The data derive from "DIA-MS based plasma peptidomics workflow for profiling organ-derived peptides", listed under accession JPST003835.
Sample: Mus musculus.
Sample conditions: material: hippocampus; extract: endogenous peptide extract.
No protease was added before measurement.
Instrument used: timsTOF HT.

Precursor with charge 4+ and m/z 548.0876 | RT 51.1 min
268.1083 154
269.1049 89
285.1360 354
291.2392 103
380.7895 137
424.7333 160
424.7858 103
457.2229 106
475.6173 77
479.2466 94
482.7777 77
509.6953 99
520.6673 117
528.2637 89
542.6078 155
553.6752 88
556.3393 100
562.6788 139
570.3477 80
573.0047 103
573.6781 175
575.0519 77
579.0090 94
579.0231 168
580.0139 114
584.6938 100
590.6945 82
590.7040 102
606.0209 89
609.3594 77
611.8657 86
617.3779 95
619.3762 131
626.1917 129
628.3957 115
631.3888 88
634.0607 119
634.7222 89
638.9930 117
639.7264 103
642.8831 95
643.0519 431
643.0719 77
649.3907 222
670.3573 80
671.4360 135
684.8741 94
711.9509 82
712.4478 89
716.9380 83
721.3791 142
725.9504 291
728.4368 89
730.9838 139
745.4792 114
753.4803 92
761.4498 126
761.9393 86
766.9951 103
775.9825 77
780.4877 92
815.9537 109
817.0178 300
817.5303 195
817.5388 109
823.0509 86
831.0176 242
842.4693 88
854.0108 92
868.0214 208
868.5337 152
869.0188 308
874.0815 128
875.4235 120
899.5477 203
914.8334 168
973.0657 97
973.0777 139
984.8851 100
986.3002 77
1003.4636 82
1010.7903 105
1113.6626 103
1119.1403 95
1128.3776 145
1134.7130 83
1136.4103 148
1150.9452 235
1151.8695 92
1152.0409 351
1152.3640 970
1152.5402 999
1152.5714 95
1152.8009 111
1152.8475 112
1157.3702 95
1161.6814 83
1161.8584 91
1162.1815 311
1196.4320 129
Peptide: FHTAPVRSLFLLRPVPILL
Certainty: 0.60
Next best: none found
Observed mass: 2188.321 Da
Peak assignments: 285.1360: b2 | 457.2229: b4 | 868.0214: b15^2+ | 579.0090: b15^3+ | 973.0777: b17^2+ | 761.4498: b13-NH3^2+